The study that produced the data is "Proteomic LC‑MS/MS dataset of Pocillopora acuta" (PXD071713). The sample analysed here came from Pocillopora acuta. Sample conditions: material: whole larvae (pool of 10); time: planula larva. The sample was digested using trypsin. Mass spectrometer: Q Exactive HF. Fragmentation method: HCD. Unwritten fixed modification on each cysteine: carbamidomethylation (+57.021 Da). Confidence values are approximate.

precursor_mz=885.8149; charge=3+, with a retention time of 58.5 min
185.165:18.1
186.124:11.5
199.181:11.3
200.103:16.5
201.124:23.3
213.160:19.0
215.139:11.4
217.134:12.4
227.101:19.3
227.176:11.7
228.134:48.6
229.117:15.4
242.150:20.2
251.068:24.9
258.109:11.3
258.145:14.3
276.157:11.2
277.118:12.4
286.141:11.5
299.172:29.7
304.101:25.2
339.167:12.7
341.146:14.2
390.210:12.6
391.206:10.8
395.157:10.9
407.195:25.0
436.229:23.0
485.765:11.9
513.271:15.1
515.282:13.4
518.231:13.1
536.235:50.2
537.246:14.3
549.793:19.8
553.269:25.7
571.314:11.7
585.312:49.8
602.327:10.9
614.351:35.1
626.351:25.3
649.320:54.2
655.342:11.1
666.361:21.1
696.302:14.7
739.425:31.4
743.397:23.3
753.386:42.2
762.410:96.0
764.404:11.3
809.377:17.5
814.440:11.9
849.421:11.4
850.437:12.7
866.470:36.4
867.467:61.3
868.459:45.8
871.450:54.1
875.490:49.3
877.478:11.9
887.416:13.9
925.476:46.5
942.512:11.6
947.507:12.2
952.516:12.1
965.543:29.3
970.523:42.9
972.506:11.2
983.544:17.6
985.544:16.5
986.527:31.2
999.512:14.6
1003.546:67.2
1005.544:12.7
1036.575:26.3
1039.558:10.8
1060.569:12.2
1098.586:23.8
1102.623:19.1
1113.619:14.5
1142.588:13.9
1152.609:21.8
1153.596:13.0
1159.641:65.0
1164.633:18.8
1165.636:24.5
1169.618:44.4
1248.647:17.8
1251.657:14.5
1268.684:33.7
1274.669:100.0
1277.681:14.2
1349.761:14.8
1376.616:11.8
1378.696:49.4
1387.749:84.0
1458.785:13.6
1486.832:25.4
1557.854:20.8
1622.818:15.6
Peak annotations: y2 = 276.157 | y3 = 407.195 | y4 = 536.235 | y5 = 649.320 | y6 = 762.410 | y7 = 875.490 | y8 = 1003.546 | y9 = 1102.623 | y10 = 1159.641 | y11 = 1274.669 | y12 = 1387.749 | y13 = 1486.832 | y14 = 1557.854 | b5 = 515.282 | b5++ = 258.145 | b6 = 614.351 | b7 = 743.397 | b8 = 871.450 | b8++ = 436.229 | b9 = 970.523 | b9++ = 485.765 | b10 = 1098.586 | b10++ = 549.793 | b11 = 1169.618 | b11++ = 585.312 | b12 = 1268.684 | b18++ = 947.507 | y4-H2O = 518.231 | y8-H2O = 985.544 | y8-NH3 = 986.527 | y10-H2O++ = 571.314 | b9-H2O = 952.516 | b12-NH3 = 1251.657 | int(VI-CO) = 185.165 | int(GK) = 186.124 | int(LL-CO) = 199.181 | int(QA) = 200.103 | int(EV-CO) = 201.124 | int(VI) = 213.160 | int(LL) = 227.176 | int(QV) = 228.134 | int(EV) = 229.117 | int(QL) = 242.150 | int(EQ) = 258.109 | int(IDG) = 286.141 | int(VQA) = 299.172
First choice: LGKSEVEQVQAVIDGVQLLIEMEK
Match probability: 0.99
Mods: none
Elemental formula: C116H199N29O39S
Calculated mass: 2654.4201 Da
Bonds covered: 18 of 23
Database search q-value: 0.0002
Neutral mass: 2654.423 Da
Order not shown by the fragments: L1-E5, E23-K24